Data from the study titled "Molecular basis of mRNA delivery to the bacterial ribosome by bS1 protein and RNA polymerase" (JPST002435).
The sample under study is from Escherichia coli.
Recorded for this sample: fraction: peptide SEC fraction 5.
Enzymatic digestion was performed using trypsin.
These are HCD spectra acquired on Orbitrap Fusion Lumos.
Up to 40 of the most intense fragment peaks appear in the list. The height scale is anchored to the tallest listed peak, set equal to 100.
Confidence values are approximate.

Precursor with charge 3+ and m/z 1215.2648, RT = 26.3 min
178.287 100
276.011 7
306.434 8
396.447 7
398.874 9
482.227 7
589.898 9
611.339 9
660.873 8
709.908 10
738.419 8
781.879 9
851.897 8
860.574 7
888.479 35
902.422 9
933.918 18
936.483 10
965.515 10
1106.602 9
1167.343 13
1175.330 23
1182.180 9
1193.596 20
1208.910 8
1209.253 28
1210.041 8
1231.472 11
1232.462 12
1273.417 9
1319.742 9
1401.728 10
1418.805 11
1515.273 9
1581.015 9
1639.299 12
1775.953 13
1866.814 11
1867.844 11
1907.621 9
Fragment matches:
482.227  y4
1319.742  b12
1418.805  b13
709.908  b13(2+)
738.419  b14(2+)
1775.953  b16
888.479  b16(2+)
965.515  b18(2+)
1639.299  b31(2+)
1515.273  b29-H2O(2+)
1209.253  precursor-H2O(3+)
Match: IIAVGHQHHLNVVGWNPGPALSVSM(ox)GDM(ox)PDDGYK 55%
Precursor neutral mass: 3642.773 Da